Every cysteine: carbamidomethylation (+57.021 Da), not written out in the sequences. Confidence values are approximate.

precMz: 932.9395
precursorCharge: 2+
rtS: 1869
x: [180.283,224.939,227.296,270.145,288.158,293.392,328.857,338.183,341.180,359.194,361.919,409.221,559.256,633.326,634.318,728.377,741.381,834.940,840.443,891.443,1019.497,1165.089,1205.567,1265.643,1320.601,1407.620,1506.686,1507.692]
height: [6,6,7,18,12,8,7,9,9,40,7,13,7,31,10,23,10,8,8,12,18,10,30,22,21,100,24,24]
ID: SSLAVSDGEQYGYVAYR
How sure: secure, 99%
PTMs: none | Theoretical neutral mass: 1863.8639 Da | Bond coverage: 10 of 16 | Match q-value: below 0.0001 | Source protein: N-acetyltransferase domain-containing protein (FEAC_24580, A0A0D8FUA4) | Protein positions: 164-180 | Organism: Ferrimicrobium acidiphilum | Order not fixed by the main ion series: S1-L3, G8-E9, G12-V14, Y16-R17
Explained peaks: b_3-H2O (270.145); b_3 (288.158); y_2 (338.183); b_4-H2O (341.180); b_4 (359.194); y_3 (409.221); y_6 (728.377); y_7 (891.443); y_8 (1019.497); y_10 (1205.567); y_11 (1320.601); y_12 (1407.620); y_13 (1506.686); y_13 isotope (1507.692)

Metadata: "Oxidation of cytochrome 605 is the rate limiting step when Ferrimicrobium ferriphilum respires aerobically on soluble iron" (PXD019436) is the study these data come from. The sample derives from Ferrimicrobium acidiphilum DSM 19497. Recorded for this sample: strain: DSM 19497; material: cells. Cleavage enzyme: trypsin. The mass spectrometer used was Orbitrap Fusion, with HCD as the fragmentation method.